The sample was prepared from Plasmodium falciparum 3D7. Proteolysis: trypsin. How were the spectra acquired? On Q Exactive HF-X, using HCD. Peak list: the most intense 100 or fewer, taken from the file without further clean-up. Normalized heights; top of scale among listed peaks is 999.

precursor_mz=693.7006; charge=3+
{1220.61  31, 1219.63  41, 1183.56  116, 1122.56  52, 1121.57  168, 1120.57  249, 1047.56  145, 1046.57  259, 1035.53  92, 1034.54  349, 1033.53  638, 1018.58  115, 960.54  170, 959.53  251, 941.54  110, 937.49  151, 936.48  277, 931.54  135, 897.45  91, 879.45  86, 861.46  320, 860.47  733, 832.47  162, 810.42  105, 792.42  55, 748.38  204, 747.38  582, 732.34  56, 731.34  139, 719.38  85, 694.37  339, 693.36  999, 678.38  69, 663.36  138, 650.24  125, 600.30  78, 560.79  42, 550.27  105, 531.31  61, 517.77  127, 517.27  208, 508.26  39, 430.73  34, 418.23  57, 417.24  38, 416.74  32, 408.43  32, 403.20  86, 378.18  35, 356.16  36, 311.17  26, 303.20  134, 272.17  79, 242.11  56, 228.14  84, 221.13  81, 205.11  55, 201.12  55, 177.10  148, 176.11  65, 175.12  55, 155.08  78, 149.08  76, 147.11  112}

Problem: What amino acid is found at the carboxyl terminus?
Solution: K, that is, lysine.

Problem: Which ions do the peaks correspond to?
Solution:
  147.11 y1
  303.20 y3
  418.23 y4
  531.31 y5
  678.38 y6
  792.42 y7
  879.45 y8
  936.48 y9
  1033.53 y10
  517.27 y10^2
  1120.57 y11
  560.79 y11^2
  1219.63 y12
  600.30 b5
  747.38 b6
  860.47 b7
  430.73 b7^2
  959.53 b8
  1046.57 b9
  508.26 y10-H2O^2
  941.54 b8-H2O
  719.38 a6
  832.47 a7
  931.54 a8
  155.08 internal-PG
  201.12 internal-VT
  242.11 internal-SPG
  356.16 internal-PGSN
  517.77 y10^2 isotope
  748.38 b6 isotope
  861.46 b7 isotope
  937.49 y9 isotope
  960.54 b8 isotope
  1034.54 y10 isotope
  1121.57 y11 isotope

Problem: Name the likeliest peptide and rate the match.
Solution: NERVTFIVSPGSNFIDGVK
Confidence: 99%

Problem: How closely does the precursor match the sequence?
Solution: The m/z should be 693.7005 in theory, so the error is +0.2 ppm.

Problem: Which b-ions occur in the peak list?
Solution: b5, b6, b7, b8 and b9.

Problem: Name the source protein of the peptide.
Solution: Glideosome-associated protein 50 (GAP50, Q8I2X3), residues 55 to 73.

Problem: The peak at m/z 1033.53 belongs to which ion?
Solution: m/z: 1033.53 | Ion: y10 | Description: the last 10 residues (PGSNFIDGVK), charge 1+